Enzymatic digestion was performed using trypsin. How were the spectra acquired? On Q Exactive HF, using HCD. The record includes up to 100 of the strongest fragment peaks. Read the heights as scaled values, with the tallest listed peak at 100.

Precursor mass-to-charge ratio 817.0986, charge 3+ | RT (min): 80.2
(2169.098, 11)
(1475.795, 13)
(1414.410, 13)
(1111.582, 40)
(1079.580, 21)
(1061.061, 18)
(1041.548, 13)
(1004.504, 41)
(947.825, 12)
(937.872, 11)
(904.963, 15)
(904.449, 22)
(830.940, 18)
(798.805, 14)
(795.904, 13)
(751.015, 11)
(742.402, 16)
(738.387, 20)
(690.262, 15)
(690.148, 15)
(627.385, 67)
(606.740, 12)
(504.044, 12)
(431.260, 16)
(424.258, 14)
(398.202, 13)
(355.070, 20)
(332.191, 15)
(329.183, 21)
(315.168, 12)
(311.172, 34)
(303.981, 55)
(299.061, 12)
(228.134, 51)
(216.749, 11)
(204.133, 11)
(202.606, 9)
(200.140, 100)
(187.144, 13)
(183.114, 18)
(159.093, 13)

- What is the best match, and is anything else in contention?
  NITLSLM[Oxidation]ANPSHLEAVDPVVQGK, 0.99

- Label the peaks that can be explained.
  204.13 (y2), 332.19 (y3), 431.26 (y4), 627.39 (y6), 742.40 (y7), 1041.55 (y10), 1475.80 (y14), 738.39 (y14^2), 830.94 (y16^2), 904.45 (y17^2), 1004.50 (y19^2), 1061.06 (y20^2), 1111.58 (y21^2), 228.13 (b2), 329.18 (b3), 315.17 (y3-NH3), 1079.58 (y21-CH4SO^2), 311.17 (b3-H2O), 424.26 (b4-H2O), 795.90 (b15-H2O^2), 200.14 (a2)

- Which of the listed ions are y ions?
  y2, y3, y4, y6, y7, y10, y14, y16, y17, y19, y20 and y21.

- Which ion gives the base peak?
  Ion a2 is the peak at m/z 200.140: the first 2 residues (NI), charge 1+, minus CO.